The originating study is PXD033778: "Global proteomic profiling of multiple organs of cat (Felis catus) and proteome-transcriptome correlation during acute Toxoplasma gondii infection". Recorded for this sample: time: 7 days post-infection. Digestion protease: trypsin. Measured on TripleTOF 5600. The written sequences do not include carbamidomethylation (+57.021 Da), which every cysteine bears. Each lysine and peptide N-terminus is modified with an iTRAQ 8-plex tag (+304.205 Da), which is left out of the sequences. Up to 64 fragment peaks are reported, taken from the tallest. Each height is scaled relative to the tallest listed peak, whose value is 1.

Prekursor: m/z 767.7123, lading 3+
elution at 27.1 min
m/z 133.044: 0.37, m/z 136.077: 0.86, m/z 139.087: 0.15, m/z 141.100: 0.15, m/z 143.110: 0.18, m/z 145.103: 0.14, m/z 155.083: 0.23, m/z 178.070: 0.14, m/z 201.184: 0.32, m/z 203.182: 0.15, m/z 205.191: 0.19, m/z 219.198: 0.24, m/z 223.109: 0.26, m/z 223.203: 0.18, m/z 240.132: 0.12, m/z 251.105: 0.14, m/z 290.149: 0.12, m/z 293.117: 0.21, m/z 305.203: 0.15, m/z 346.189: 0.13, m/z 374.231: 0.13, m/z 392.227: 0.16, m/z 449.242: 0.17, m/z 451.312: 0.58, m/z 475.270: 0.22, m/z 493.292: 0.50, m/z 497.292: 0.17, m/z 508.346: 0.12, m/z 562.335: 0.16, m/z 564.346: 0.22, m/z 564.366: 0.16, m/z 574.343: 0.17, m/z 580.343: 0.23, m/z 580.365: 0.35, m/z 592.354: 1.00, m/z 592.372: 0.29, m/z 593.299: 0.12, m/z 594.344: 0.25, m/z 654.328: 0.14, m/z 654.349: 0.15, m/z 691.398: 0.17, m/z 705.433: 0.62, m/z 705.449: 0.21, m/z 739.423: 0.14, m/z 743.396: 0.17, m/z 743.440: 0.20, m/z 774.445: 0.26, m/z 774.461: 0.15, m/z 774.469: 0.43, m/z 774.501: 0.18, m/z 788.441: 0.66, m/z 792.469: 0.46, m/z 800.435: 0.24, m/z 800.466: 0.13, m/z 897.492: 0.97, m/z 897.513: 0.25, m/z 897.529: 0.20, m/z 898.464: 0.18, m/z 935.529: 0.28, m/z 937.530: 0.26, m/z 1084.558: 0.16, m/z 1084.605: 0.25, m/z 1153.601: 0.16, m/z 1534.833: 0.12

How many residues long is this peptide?
14 residues in total.

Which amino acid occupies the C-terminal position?
Lysine [K].

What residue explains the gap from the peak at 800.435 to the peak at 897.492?
The residue mass of proline (P) is 97.053, which matches the gap of 97.057.

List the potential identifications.
STVISYECCPGYEK (prob. 0.99)

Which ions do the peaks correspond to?
451.312: y1
580.365: y2
800.435: y4
897.492: y5
449.242: y5 2+
493.292: b2
592.354: b3
705.449: b4
792.469: b5
1084.558: b7
562.335: y2-H2O
475.270: b2-H2O
574.343: b3-H2O
774.469: b5-H2O
937.530: b6-H2O
564.366: a3
136.077: immonium Y

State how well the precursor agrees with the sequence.
Computed m/z 767.7166, giving -5.5 ppm error.

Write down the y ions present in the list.
y1, y2, y4 and y5.

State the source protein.
Transforming growth factor-beta-induced protein ig-h3 (TGFBI, A0ABI7XWC1), residues 77 to 90.

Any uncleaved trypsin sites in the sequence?
None were missed.